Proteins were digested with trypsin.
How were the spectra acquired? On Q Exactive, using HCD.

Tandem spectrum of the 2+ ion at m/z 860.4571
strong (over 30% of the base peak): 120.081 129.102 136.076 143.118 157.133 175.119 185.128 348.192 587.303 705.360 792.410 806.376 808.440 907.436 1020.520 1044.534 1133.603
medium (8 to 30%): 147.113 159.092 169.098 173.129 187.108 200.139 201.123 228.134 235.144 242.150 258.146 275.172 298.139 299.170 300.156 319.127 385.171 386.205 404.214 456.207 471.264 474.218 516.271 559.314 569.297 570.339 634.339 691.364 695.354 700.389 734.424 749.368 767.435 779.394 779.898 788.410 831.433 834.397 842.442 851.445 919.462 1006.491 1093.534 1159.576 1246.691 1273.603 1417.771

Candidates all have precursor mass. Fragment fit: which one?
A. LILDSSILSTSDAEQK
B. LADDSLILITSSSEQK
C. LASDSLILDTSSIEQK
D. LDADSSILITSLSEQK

Pick C, LASDSLILDTSSIEQK. Count of matched b and y ions: 3 for A, 5 for B, 13 for C and 6 for D.

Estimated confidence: 99%
Explained peaks: 129.102 y1-H2O+, 147.113 y1+, 157.133 a2+, 185.128 b2+, 258.146 y2-NH3+, 275.172 y2+, 386.205 y3-H2O+, 404.214 y3+, 456.207 b5-H2O+, 474.218 b5+, 569.297 b6-H2O+, 587.303 b6+, 691.364 y6+, 700.389 b7+, 792.410 y7+, 851.445 parent-H2O++, 907.436 y8+, 1020.520 y9+, 1133.603 y10+, 1246.691 y11+